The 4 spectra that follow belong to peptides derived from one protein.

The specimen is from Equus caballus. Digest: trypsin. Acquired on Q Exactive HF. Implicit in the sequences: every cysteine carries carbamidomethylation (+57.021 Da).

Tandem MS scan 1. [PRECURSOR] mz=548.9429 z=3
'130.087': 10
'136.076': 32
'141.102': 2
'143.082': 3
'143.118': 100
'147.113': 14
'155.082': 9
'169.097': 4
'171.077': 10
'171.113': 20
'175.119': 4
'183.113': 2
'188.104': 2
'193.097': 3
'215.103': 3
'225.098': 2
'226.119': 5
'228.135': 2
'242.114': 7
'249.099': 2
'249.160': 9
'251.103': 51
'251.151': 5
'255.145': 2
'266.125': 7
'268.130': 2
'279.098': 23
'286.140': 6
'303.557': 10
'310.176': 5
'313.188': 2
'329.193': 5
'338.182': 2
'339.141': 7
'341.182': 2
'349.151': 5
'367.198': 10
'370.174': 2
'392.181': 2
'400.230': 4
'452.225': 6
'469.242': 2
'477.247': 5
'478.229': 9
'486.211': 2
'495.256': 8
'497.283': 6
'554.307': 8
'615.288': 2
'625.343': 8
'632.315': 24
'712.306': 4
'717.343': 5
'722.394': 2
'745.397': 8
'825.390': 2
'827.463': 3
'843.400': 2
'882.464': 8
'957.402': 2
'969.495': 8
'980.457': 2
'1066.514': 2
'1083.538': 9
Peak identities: 147.113: y1 +K, 310.176: y2 +Y, 367.198: y3 +G, 495.256: y4 +Q, 632.315: y5 +H, 745.397: y6 +I, 882.464: y7 +H, 969.495: y8 +S, 1083.538: y9 +N, 171.113: b2 +AV, 286.140: b3 +D, 130.087: y1-NH3, 477.247: y4-H2O, 478.229: y4-NH3, 615.288: y5-NH3, 1066.514: y9-NH3, 268.130: b3-H2O, 143.118: a2, 215.103: internal VD, 225.098: internal SH, 228.135: internal IN, 251.103: internal DY-CO, 251.151: internal HI, 266.125: internal HQ, 279.098: internal DY, 338.182: internal SHI, 339.141: internal NSH, 349.151: internal QGY, 392.181: internal DYI, 452.225: internal INSH, 486.211: internal HQGY, 136.076: immonium Y
Candidates, best first: {"AVDYINSHIHQGYK": 0.99}

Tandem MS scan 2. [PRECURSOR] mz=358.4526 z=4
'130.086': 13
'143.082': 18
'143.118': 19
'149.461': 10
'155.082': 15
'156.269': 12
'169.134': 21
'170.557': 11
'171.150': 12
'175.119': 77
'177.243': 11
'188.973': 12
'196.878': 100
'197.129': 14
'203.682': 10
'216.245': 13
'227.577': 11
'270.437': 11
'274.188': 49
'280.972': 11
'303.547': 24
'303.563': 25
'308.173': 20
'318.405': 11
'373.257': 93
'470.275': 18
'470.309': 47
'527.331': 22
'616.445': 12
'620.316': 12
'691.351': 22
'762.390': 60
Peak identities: 175.119: y1 +R, 274.188: y2 +V, 373.257: y3 +V, 470.309: y4 +P, 527.331: y5 +G, 308.173: b3 +VAH, 620.316: b6 +PNT, 691.351: b7 +A, 762.390: b8 +A, 143.118: a2, 143.082: internal AA, 155.082: internal GP, 169.134: internal PV-CO, 197.129: internal PV
Candidates, best first: {"VAHPNTAAAAGPVVR": 0.99}

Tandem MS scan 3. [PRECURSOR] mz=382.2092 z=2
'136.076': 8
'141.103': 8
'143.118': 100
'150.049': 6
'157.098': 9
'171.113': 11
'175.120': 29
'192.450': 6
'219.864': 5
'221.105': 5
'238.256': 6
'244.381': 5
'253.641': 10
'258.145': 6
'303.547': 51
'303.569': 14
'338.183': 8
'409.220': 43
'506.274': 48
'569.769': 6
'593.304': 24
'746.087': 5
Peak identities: 175.120: y1 +R, 338.183: y2 +Y, 409.220: y3 +A, 506.274: y4 +P, 253.641: y4++, 593.304: y5 +S, 171.113: b2 +GL, 258.145: b3 +S, 143.118: a2, 136.076: immonium Y
Candidates, best first: {"GLSPAYR": 0.98}

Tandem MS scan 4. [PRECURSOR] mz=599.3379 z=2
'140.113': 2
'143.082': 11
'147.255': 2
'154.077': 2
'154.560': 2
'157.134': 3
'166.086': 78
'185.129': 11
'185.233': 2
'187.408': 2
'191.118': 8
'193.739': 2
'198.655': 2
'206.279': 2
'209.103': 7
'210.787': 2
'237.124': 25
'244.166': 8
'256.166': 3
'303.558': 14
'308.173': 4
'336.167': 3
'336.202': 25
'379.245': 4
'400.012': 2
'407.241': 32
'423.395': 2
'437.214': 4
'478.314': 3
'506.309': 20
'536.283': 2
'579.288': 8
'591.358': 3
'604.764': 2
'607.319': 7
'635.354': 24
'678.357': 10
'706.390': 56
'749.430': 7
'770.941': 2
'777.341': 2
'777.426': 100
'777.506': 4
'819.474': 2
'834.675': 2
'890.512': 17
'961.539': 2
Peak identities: 166.086: y1 +F, 237.124: y2 +A, 336.202: b3 +VVH, 407.241: b4 +A, 506.309: b5 +V, 635.354: b6 +E, 706.390: b7 +A, 777.426: b8 +A, 890.512: b9 +L, 961.539: b10 +A, 379.245: a4, 478.314: a5, 749.430: a8, 143.082: internal AA, 157.134: internal AL-CO, 185.129: internal AL, 209.103: internal HA, 256.166: internal AAL, 308.173: internal VHA, 437.214: internal HAVE
Candidates, best first: {"VVHAVEAALAAF": 0.99}

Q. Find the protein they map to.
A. Alpha-2-HS-glycoprotein (AHSG, A0A5F5Q0V8).

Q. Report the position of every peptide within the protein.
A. GLSPAYR (22-28), AVDYINSHIHQGYK (44-57), VVHAVEAALAAF (159-170), VAHPNTAAAAGPVVR (338-352).

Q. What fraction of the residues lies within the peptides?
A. Residues covered: 48; residues in the protein: 363; coverage: 13%.